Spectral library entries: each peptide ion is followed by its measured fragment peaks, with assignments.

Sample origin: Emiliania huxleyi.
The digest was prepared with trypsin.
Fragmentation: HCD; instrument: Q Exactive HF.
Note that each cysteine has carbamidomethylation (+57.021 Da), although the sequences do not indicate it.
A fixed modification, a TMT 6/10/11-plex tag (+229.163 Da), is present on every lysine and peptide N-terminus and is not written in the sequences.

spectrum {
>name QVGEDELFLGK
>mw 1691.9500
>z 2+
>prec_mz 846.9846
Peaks
110.072 = 1.0
120.081 = 4.8 <Imm-F>
173.150 = 13.4
175.156 = 2.4
176.160 = 10.2
186.153 = 8.7
188.160 = 8.6
229.167 = 4.5
230.170 = 100.0 <cleaved tag>
245.077 = 3.8 <int. ED>
247.197 = 13.0
248.181 = 2.3
276.169 = 2.1
284.088 = 1.3 <int. GED-H2O>
301.244 = 1.3
302.098 = 2.2 <int. GED>
313.244 = 1.2
330.234 = 35.3 <a(1)>
357.225 = 2.4
358.161 = 2.6 <int. DEL>
358.229 = 77.3 <b(1)>
376.276 = 20.1 <y(1)>
376.288 = 1.2
429.302 = 9.6 <a(2)>
431.142 = 1.1 <int. GEDE>
432.295 = 1.4
433.298 = 44.4 <y(2)>
457.297 = 17.9 <b(2)>
458.282 = 1.0
504.335 = 3.5
514.319 = 8.2 <b(3)>
546.382 = 17.7 <y(3)>
615.367 = 4.2 <a(4)>
643.362 = 14.3 <b(4)>
686.403 = 1.1
693.450 = 16.1 <y(4)>
714.435 = 2.4
740.374 = 1.1 <b(5)-H2O>
741.362 = 4.2 <b(5)-NH3>
742.430 = 4.1
757.386 = 1.2
758.389 = 30.5 <b(5)>
806.534 = 6.8 <y(5)>
859.435 = 3.6 <a(6)>
887.431 = 16.8 <b(6)>
917.565 = 1.4 <y(6)-H2O>
935.577 = 8.1 <y(6)>
972.521 = 1.2 <a(7)>
1000.517 = 10.5 <b(7)>
1050.603 = 3.9 <y(7)>
1119.589 = 2.7 <a(8)>
1147.584 = 7.2 <b(8)>
1236.672 = 5.2 <y(9)>
1260.666 = 3.8 <b(9)>
1335.734 = 1.4 <y(10)>
1407.981 = 3.8
1535.835 = 2.1
1536.829 = 2.5
1538.841 = 1.4
}
Probability correct: 0.99

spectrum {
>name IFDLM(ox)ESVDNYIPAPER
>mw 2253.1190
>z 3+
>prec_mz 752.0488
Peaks
116.071 = 4.1
120.081 = 3.6 <Imm-F>
136.076 = 21.4 <Imm-Y>
141.102 = 13.0 <int. PA-CO>
158.093 = 4.6 <y(1)-NH3>
159.113 = 9.7 <int. SV-CO>
169.097 = 10.4 <int. PA>
175.119 = 44.2 <y(1)>
180.102 = 3.9
181.061 = 3.8
185.056 = 4.9
187.108 = 4.0 <int. SV>
195.077 = 4.0
199.072 = 5.2
199.108 = 9.3 <int. PE-CO>
212.067 = 3.4
226.119 = 4.7
227.103 = 19.7 <int. PE>
230.078 = 10.0 <int. DN>
230.171 = 27.1 <cleaved tag>
244.129 = 8.2
245.114 = 3.9
250.119 = 4.8 <int. NY-CO>
252.134 = 3.3
255.145 = 2.8
259.075 = 7.3 <int. M(ox)E-H2O>
269.125 = 3.3
277.086 = 6.9 <int. M(ox)E>
278.114 = 3.5 <int. NY>
285.156 = 4.5 <y(5)++>
315.260 = 8.0 <a(1)>
328.097 = 2.8
330.109 = 3.1
341.182 = 9.7
343.255 = 17.4 <b(1)>
346.107 = 4.3
348.120 = 2.8
366.177 = 3.4
376.276 = 2.8
377.239 = 5.6
384.188 = 24.5 <y(3)-NH3>
393.141 = 4.5 <int. DNY>
401.215 = 27.5 <y(3)>
401.237 = 3.9
433.239 = 7.2
451.764 = 4.9
465.761 = 8.5
472.252 = 7.9 <y(4)>
490.323 = 8.0 <b(2)>
500.271 = 8.9
509.276 = 3.5
524.308 = 3.3
552.278 = 5.5 <y(5)-NH3>
569.305 = 100.0 <y(5)>
605.350 = 72.8 <b(3)>
682.389 = 14.0 <y(6)>
718.434 = 41.0 <b(4)>
801.471 = 5.4 <b(5)-CH4SO>
845.452 = 3.2 <y(7)>
865.470 = 7.2 <b(5)>
930.515 = 3.1 <b(6)-CH4SO>
959.495 = 3.2 <y(8)>
994.511 = 3.1 <b(6)>
1063.533 = 4.3 <b(7)-H2O>
}
Probability correct: 0.99